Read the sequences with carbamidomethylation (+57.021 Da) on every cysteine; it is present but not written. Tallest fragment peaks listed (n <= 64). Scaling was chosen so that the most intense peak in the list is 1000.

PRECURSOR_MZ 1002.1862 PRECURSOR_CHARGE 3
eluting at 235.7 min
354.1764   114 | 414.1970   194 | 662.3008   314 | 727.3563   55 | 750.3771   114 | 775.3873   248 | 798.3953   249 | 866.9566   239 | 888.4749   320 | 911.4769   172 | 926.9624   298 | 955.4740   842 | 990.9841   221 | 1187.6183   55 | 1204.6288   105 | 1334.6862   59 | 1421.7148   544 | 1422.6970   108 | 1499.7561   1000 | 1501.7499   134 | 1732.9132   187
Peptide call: DVQALAEALLAGPQQPGDLTTLQAYHQR, probability 0.90
Chemical formula: C131H210N38O43; Precursor error: -1.5 ppm; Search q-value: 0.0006; Species: Pseudomonas putida
Identified fragments: 354.1764 = int(PQQ); 414.1970 = b4; 727.3563 = b7; 750.3771 = y13++; 798.3953 = b8; 911.4769 = b9; 926.9624 = y16++; 955.4740 = y17++; 990.9841 = y18++; 1499.7561 = y13

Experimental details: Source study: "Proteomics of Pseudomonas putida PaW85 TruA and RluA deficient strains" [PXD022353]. The specimen is from Pseudomonas putida KT2440. Sample conditions: strain: PaW85 (KT2440 isogenic); material: whole cells; genotype: truA deletion; medium: M9 glucose + casamino acids; time: mid-log phase. Enzyme used for proteolysis: trypsin. The mass spectrometer was LTQ Orbitrap XL.